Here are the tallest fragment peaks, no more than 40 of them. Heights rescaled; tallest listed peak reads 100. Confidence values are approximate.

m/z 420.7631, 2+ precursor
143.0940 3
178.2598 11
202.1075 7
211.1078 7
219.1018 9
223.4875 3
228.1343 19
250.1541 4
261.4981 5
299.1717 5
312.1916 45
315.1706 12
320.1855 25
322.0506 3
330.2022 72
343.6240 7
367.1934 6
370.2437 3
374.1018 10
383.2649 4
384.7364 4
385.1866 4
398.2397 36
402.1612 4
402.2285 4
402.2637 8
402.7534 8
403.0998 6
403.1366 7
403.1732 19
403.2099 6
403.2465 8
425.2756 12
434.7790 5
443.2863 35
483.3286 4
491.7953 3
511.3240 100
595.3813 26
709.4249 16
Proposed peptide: VQAVIPTI [very high]
PTMs: none | Chemical formula: C39H69N9O11 | Calculated mass: 839.5117 Da | Explained intensity: 66% | Backbone bonds with an ion: 5 of 7 | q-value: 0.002 | From protein: Ubiquitin-like-conjugating enzyme ATG3 (ATG3, Q9NT62) | Precursor neutral mass: 839.512 Da | Order not shown by the fragments: V1-Q2, P6-T7
Fragment ions:
211.1078	b2-NH3
228.1343	b2
299.1717	b3
312.1916	y3-H2O
330.2022	y3
370.2437	a4
398.2397	b4
425.2756	y4-H2O
443.2863	y4
483.3286	a5
511.3240	b5
595.3813	y6-H2O
709.4249	b7

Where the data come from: The sample was obtained from Homo sapiens. Enzyme: none (no digestion step). Instrument = Orbitrap Fusion Lumos; fragmentation = CID.